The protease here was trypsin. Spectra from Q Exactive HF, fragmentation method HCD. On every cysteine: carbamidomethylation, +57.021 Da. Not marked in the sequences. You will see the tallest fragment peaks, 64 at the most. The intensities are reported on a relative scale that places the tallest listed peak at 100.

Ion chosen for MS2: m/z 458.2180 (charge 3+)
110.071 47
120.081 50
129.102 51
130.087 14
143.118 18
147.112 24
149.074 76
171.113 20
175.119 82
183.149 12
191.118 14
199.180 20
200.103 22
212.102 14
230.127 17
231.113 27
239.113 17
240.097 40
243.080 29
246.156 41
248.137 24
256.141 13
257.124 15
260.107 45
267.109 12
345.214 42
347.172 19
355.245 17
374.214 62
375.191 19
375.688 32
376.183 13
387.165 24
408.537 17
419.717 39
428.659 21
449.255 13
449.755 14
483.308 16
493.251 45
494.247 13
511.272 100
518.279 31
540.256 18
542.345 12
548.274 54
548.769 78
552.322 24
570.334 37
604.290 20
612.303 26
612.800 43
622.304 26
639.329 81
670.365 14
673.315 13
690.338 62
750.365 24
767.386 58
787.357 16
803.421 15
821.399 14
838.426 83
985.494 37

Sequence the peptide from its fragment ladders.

The precursor at m/z 458.2180, charge 3+, has a neutral mass of 1371.632 Da.

y series, read from the C-terminus, beginning at water plus a proton (19.018):
y1 175.119: +156.101 = R
y2 246.156: +71.037 = A
y3 374.214: +128.058 = Q
y4 511.272: +137.058 = H
y5 639.329: +128.057 = Q
y6 767.386: +128.057 = Q
y7 838.426: +71.040 = A
y8 985.494: +147.068 = F
Gap from the last y ion to MH+: 387.15 = residues left unassigned

So far the sequence reads [387.15 Da]FAQQHQAR, with masses in place of the unread parts.

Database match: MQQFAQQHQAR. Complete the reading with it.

MQQ weighs 387.158, for the gap of 387.15.
The peptide's calculated mass is 1371.647 Da.

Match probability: 90%
Ions assigned:
y1+	175.119
y2+	246.156
y3+	374.214
y4+	511.272
y4++	256.141
y5+	639.329
y6+	767.386
y7+	838.426
y7++	419.717
y8+	985.494
y8++	493.251
b2+	260.107
y4-NH3+	494.247
y5-NH3+	622.304
y6-NH3+	750.365
y6-NH3++	375.688
y7-NH3+	821.399
y9-NH3++	548.769
y10-NH3++	612.800
b2-NH3+	243.080
internal AQ	200.103
internal QQ	257.124
internal QFA	347.172
imm H	110.071
imm F	120.081